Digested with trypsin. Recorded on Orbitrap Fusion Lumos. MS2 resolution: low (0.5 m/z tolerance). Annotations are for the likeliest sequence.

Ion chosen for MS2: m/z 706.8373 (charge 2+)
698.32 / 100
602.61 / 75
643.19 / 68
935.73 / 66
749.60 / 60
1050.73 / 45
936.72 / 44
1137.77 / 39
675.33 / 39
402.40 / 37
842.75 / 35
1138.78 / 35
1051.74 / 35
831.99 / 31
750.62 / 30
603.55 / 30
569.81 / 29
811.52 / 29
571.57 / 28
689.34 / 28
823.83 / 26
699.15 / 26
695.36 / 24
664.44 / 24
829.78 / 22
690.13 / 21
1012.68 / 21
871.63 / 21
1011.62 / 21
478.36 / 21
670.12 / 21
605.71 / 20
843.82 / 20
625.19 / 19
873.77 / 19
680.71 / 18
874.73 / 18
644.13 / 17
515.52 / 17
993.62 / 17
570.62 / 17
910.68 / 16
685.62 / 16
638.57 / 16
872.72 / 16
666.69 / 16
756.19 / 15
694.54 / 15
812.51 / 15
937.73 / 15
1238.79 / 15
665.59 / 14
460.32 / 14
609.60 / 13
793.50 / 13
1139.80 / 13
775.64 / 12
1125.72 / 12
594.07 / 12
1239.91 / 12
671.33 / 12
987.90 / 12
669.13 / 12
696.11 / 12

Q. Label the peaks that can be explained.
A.
y3 402.40
y4 515.52
y5 602.61
y6 749.60
y7 935.73
y8 1050.73
y9 1137.77
y10(2+) 643.19
b5 478.36
b6 664.44
b7 811.52
b9 1011.62
b10 1125.72
b11 1238.79
b5-H2O 460.32
b7-H2O 793.50
b9-H2O 993.62
precursor-H2O(2+) 698.32
y5 13C 603.55
y6 13C 750.62
b7 13C 812.51
y7 13C 936.72
y8 13C 1051.74
y9 13C 1138.78
b11 13C 1239.91

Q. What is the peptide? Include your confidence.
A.
1. AGFSDWM[Oxidation]SLNLR - confident

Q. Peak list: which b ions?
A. b5, b6, b7, b9, b10 and b11.

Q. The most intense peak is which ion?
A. You are looking at precursor-H2O(2+) at m/z 698.32, which corresponds to the whole peptide after loss of water.